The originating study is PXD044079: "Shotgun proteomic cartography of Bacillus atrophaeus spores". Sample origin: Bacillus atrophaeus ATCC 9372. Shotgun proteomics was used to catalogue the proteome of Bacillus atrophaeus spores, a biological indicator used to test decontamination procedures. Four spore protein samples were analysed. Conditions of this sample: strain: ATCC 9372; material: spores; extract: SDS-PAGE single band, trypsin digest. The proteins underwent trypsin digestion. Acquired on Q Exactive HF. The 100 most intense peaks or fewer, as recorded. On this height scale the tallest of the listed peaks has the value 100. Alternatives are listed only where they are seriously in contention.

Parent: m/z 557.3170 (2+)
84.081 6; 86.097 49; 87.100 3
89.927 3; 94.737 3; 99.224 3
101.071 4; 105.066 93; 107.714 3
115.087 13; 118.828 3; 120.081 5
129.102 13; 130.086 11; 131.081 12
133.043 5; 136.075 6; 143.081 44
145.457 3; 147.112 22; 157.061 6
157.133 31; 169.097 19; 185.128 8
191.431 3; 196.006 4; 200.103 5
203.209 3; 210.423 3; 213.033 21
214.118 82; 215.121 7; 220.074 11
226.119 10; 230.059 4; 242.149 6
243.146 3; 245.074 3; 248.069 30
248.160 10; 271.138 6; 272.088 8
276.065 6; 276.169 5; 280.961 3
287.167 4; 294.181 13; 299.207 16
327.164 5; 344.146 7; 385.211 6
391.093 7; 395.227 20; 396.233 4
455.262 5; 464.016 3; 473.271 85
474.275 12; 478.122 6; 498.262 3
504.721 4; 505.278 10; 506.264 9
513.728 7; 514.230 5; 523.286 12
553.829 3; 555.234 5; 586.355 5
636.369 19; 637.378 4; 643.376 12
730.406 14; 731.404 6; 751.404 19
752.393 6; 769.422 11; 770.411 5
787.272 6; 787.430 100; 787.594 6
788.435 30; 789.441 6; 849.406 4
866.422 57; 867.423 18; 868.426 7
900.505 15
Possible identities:
  AAAIGSGLPQTK - 99%
Molecular formula: C48H84N14O16; Calculated mass: 1112.6190 Da; Error: +0.4 ppm; Bonds covered: 9 of 11; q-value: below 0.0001; Taxon: Bacillus atrophaeus; Neutral mass: 1112.619 Da; Residues the ladder does not order: P9-Q10
Fragment assignments:
| m/z | ion |
|---|---|
| 84.081 | imm(K-17) |
| 86.097 | imm(L/I) |
| 87.100 | imm(L/I) 13C |
| 101.071 | imm(Q) |
| 115.087 | a2 |
| 129.102 | y1-18 |
| 130.086 | y1-17 |
| 143.081 | b2 |
| 147.112 | y1 |
| 157.133 | internal-AI-28 |
| 185.128 | internal-AI |
| 214.118 | b3 |
| 215.121 | b3 13C |
| 226.119 | internal-PQ |
| 242.149 | internal-AIG |
| 248.160 | y2 |
| 327.164 | internal-PQT |
| 385.211 | y8-18(2+) |
| 455.262 | y4-18 |
| 473.271 | y4 |
| 474.275 | y4 13C |
| 586.355 | y5 |
| 643.376 | y6 |
| 730.406 | y7 |
| 731.404 | y7 13C |
| 769.422 | y8-18 |
| 787.430 | y8 |
| 788.435 | y8 13C |
| 789.441 | y8 13C2 |
Likely also present: SC[+57.0215]DDIQTFK [z=2] - b2 248.069, y2 294.181, y3 395.227, b4 478.122, y4 523.286, y5 636.369, y7 866.422